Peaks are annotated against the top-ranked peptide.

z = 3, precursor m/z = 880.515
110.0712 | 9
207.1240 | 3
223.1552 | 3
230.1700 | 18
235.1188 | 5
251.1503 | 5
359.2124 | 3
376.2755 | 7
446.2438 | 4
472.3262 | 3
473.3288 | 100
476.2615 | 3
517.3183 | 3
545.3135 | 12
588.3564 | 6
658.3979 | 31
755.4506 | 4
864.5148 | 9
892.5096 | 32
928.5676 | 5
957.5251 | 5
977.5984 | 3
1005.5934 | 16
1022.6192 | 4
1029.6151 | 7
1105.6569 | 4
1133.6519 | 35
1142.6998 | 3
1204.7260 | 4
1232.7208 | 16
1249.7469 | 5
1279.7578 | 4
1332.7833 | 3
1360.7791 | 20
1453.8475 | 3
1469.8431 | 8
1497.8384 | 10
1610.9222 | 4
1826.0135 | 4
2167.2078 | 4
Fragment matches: Imm-H at 110.0712, int. PH-CO at 207.1240, int. HL-CO at 223.1552, intact tag at 230.1700, int. PH at 235.1188, int. HL at 251.1503, b1+ at 359.2124, y1+ at 376.2755, b2+ at 446.2438, y2+ at 473.3288, int. PHLQ at 476.2615, a3+ at 517.3183, b3+ at 545.3135, y3+ at 588.3564, b4+ at 658.3979, b5+ at 755.4506, a6+ at 864.5148, b6+ at 892.5096, y7+ at 928.5676, a7+ at 977.5984, b7+ at 1005.5934, y8+ at 1029.6151, a8+ at 1105.6569, b8+ at 1133.6519, y9+ at 1142.6998, a9+ at 1204.7260, b9+ at 1232.7208, y10+ at 1279.7578, a10+ at 1332.7833, b10+ at 1360.7791, a11+ at 1469.8431, b11+ at 1497.8384, b12+ at 1610.9222, b15+ at 1826.0135, b18+ at 2167.2078
Proposed peptide: (tmt)-ESVLPHLQVQHLTGGLIDPK(tmt), 0.99
PTMs: a TMT 6/10/11-plex tag on the N-terminus and a TMT 6/10/11-plex tag on K20; Chemical formula: C114[13C]8H201N29[15N]2O33; Calculated monoisotopic mass: 2638.5212 Da; Explained intensity: 95%; Bonds covered: 17 of 19; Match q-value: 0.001; Precursor neutral mass: 2638.523 Da

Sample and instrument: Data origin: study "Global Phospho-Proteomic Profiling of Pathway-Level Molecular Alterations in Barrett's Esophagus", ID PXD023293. The specimen is from Homo sapiens. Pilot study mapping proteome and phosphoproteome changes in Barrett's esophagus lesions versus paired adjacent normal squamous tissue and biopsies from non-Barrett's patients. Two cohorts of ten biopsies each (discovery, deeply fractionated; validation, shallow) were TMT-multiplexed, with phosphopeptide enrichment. Sample details: material: esophageal biopsy; multiplexed: Barrett's esophagus, paired adjacent normal and non-Barrett's control biopsies. Protein digestion was performed with trypsin. Run on Q Exactive HF-X. The peak lists were processed by MaxQuant, which moves fragments of known charge to their 1+ m/z.